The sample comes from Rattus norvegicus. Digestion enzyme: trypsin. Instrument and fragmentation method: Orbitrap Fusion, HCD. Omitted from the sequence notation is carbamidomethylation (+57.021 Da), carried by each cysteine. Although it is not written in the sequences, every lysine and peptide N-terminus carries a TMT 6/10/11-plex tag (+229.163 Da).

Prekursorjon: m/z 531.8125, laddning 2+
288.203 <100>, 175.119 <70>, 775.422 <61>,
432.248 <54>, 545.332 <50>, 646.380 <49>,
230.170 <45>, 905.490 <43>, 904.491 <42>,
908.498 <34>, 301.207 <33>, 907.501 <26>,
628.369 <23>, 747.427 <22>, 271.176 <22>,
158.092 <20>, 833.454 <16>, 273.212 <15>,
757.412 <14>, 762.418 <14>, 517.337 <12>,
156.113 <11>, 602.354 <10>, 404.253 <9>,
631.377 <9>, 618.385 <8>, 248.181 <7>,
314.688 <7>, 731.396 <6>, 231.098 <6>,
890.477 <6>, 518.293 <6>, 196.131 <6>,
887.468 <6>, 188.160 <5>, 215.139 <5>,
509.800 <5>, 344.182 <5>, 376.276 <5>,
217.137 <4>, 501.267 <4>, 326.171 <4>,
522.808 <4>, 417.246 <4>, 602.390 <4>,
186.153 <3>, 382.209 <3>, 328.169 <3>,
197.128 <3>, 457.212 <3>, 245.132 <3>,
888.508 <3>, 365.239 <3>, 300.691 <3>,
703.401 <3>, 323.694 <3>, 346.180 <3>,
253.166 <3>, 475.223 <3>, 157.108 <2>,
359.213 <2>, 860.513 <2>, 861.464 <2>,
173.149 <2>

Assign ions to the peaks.
157.108,y1-H2O
158.092,y1-NH3
175.119,y1
197.128,int. LT-H2O
215.139,int. LT
217.137,int. ML-CO
230.170,tag ion
231.098,int. TE
245.132,int. ML
271.176,y2-NH3
273.212,a1
288.203,y2
301.207,b1
326.171,int. LTE-H2O
328.169,int. MLT-H2O
344.182,int. LTE
346.180,int. MLT
404.253,a2
417.246,y3
432.248,b2
475.223,int. MLTE
501.267,y4-NH3
517.337,a3
518.293,y4
522.808,precursor-H2O++
545.332,b3
618.385,a4
628.369,b4-H2O
631.377,y5
646.380,b4
747.427,a5
757.412,b5-H2O
762.418,y6
775.422,b5
860.513,a6
888.508,b6

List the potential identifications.
  AMLTELR: 0.99